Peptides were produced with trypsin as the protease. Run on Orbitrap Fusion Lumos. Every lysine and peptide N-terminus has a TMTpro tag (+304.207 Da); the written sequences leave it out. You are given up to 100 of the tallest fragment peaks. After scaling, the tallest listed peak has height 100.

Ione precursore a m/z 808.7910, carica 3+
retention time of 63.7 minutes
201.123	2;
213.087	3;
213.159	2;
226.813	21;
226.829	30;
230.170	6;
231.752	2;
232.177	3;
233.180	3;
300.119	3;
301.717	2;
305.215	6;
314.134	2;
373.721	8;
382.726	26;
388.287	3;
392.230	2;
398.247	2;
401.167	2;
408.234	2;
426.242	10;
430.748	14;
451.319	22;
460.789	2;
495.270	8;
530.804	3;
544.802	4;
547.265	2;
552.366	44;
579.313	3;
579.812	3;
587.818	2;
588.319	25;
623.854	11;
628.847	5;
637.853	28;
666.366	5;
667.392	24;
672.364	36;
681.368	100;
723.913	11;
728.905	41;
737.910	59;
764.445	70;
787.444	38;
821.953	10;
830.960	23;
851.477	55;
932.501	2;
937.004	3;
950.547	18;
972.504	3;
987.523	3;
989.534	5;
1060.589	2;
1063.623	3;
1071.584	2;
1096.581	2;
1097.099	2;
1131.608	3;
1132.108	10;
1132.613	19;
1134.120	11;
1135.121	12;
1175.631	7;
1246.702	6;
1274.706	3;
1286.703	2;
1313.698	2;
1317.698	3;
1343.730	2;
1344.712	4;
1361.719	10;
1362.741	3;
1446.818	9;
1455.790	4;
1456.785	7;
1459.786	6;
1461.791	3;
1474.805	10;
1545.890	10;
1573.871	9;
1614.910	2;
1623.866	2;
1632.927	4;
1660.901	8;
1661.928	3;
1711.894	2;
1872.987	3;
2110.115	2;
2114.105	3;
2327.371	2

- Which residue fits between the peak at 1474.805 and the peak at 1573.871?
  Difference 99.066, in line with valine (V) (residue mass 99.068).

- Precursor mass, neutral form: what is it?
  Evaluating 3 × (m/z − 1.00728) gives 2423.351 Da.

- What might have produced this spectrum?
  {"NLRGDEVSVSLVSPDTK": "99%"}

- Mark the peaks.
  451.319 y1, 552.366 y2, 667.392 y3, 764.445 y4, 382.726 y4 2+, 851.477 y5, 426.242 y5 2+, 950.547 y6, 1063.623 y7, 430.748 b5 2+, 989.534 b6, 495.270 b6 2+, 544.802 b7 2+, 1175.631 b8, 588.319 b8 2+, 1274.706 b9, 637.853 b9 2+, 1361.719 b10, 681.368 b10 2+, 1474.805 b11, 737.910 b11 2+, 1573.871 b12, 787.444 b12 2+, 1660.901 b13, 830.960 b13 2+, 1872.987 b15, 937.004 b15 2+, 987.523 b16 2+, 373.721 y4-H2O 2+, 972.504 b6-NH3, 579.313 b8-H2O 2+, 628.847 b9-H2O 2+, 1343.730 b10-H2O, 1344.712 b10-NH3, 672.364 b10-H2O 2+, 728.905 b11-H2O 2+, 821.953 b13-H2O 2+, 1246.702 a9, 1446.818 a11, 1545.890 a12, 1632.927 a13, 201.123 int SL, 213.087 int PD, 213.159 int LV, 300.119 int SPD, 314.134 int PDT, 401.167 int GDEV, 305.215 whole tag, 579.812 b8-H2O 2+ M+1

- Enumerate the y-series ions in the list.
  y1, y2, y3, y4, y5, y6 and y7.